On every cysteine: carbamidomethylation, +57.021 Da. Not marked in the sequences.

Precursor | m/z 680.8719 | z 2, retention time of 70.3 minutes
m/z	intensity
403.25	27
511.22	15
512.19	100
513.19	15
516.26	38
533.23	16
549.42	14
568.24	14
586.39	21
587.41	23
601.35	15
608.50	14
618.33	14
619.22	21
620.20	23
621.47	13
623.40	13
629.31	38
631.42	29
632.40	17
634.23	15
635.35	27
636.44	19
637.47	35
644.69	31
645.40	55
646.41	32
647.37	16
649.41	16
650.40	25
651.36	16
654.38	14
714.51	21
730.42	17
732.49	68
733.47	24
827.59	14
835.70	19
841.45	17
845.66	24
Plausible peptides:
#1 [Gln->pyro-Glu]-QYQLLTELELK (confidence 90%)
Modifications: cyclisation to pyroglutamate on the N-terminus
Formula: C63H101N13O20
Calculated monoisotopic mass: 1359.7286 Da
Precursor error: +0.5 ppm
Source protein: Uncharacterized protein YGR130C (YGR130C, P53278)
Organism: Saccharomyces cerevisiae
Observed mass: 1359.729 Da
Stretches of unproven order: Q1-Q3, E7-K11
Identified fragments:
403.25  b3
516.26  b4
629.31  b5
631.42  y5
730.42  b6
732.49  y6
733.47  y6 iso1
841.45  b7-H2O
845.66  y7

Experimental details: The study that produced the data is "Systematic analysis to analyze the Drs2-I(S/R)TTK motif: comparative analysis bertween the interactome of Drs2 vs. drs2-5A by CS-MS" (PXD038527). Organism of origin: Saccharomyces cerevisiae. Sample details: material: cells; treatment: DSSO crosslinking 2.5 mM; extract: GFP-Trap pull-down. The enzyme used for digestion was trypsin. The instrument in this experiment was LTQ Orbitrap Velos; ions were fragmented by CID. Fragment masses are of low resolution, good to about 0.5 m/z.